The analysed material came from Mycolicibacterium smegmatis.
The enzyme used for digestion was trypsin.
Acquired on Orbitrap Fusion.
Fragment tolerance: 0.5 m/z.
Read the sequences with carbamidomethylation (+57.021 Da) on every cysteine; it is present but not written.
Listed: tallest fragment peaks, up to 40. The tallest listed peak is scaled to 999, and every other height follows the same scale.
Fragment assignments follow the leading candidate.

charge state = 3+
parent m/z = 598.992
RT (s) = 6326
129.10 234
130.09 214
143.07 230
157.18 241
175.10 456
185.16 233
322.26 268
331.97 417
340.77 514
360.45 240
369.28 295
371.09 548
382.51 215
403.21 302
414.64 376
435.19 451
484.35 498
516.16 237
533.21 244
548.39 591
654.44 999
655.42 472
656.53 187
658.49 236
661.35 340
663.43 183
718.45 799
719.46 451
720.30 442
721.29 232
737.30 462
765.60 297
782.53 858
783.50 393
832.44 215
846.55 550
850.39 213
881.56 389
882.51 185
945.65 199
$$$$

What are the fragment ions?
y1-H2O = 157.18, y1 = 175.10, y2 = 322.26, b7 2+ = 369.28, y3 = 435.19, b5-NH3 = 516.16, b5 = 533.21, y4 = 548.39, y5 = 661.35, y6 = 718.45, y6 iso1 = 719.46, b7 = 737.30, b8-H2O = 832.44, y7 = 846.55, b8 = 850.39, y8 = 945.65

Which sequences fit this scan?
QYGALM(+15.99)GLVQGLLLM(+15.99)R
Probability correct: 0.99

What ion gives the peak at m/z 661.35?
That peak, m/z 661.35, is y5: the last 5 residues (LLLMR), charge 1+.

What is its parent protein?
Uncharacterized protein (MSMEI_1229, I7F7Z3), residues 358 to 373.